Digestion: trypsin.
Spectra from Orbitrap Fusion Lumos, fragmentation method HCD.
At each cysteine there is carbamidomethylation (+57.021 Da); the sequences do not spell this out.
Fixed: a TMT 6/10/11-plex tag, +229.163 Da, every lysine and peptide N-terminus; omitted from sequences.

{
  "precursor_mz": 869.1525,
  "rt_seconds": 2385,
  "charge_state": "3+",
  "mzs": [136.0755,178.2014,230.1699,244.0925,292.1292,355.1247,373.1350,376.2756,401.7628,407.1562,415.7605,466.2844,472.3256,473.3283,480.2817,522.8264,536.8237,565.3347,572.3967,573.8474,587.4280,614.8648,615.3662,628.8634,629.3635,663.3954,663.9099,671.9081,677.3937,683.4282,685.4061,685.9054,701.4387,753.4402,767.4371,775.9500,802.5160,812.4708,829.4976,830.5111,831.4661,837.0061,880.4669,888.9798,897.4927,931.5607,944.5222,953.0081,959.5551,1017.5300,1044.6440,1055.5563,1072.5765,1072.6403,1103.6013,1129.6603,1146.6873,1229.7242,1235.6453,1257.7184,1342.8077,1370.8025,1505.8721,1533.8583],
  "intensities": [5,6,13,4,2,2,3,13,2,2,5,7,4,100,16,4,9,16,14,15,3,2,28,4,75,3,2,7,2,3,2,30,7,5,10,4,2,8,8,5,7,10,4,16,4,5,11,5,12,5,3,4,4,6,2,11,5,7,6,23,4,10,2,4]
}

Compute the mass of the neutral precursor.
2604.436 Da, where the mass equals 3 times (m/z − 1.00728).

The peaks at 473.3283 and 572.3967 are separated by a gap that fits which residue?
Gap: 99.0684 | Match: valine (V) | Residue mass: 99.0684

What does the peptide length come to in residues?
Residue count: 16.

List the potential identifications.
KNEELGQLYQDQEVPK, probability 99%

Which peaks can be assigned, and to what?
{"imm(Y)": 136.0755, "whole tag": 230.1699, "NE internal": 244.0925, "YQ internal": 292.1292, "NEE-H2O internal": 355.1247, "NEE internal": 373.1350, "y1": 376.2756, "YQD internal": 407.1562, "b3^2+": 415.7605, "y2": 473.3283, "b4^2+": 480.2817, "b5^2+": 536.8237, "b6^2+": 565.3347, "y3": 572.3967, "b1": 587.4280, "b7^2+": 629.3635, "b8-NH3^2+": 677.3937, "y4-H2O": 683.4282, "b8^2+": 685.9054, "y4": 701.4387, "b9^2+": 767.4371, "a3": 802.5160, "y5-NH3": 812.4708, "y5": 829.4976, "b3": 830.5111, "b10^2+": 831.4661, "b11-NH3^2+": 880.4669, "b11^2+": 888.9798, "a4": 931.5607, "y6": 944.5222, "b12^2+": 953.0081, "b4": 959.5551, "b13^2+": 1017.5300, "a5": 1044.6440, "y7-NH3": 1055.5563, "y7": 1072.5765, "b5": 1072.6403, "b6": 1129.6603, "a7": 1229.7242, "y8": 1235.6453, "b7": 1257.7184, "a8": 1342.8077, "b8": 1370.8025, "a9": 1505.8721, "b9": 1533.8583}

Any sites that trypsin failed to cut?
Missed cleavage count: 1; located after K1.